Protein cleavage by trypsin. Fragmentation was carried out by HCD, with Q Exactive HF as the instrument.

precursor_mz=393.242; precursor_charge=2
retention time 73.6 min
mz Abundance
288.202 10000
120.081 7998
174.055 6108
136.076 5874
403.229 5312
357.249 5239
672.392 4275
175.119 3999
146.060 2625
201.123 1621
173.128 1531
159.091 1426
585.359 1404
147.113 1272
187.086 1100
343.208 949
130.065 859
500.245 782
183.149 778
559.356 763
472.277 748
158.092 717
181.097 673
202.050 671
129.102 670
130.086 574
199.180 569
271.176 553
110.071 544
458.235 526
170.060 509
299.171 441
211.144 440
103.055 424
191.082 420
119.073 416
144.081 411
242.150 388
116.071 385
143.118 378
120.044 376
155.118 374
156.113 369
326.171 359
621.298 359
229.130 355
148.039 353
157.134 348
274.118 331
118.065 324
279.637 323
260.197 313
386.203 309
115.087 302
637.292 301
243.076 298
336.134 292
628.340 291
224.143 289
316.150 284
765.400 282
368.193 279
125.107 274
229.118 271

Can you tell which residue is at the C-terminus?
K (lysine).

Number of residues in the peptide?
7 residues long.

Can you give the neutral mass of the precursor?
784.469 Da [(m/z − 1.00728) × 2].

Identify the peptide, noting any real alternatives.
LSLDPLK (confident, 99%)

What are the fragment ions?
129.102 y1-H2O
130.086 y1-NH3
147.113 y1
173.128 a2
201.123 b2
260.197 y2
316.150 int. SLD
326.171 int. LDP
357.249 y3
472.277 y4
585.359 y5
672.392 y6

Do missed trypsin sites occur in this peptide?
The peptide contains none.

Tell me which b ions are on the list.
b2.

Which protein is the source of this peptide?
Protein high chlorophyll fluorescent 107 (HCF107, Q8RWG2, Arabidopsis thaliana), residues 625 to 631 (other genes whose proteins hold it: 4).

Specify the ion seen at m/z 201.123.
m/z 201.123 is assigned as b2, that is, the first 2 residues (LS), charge 1+.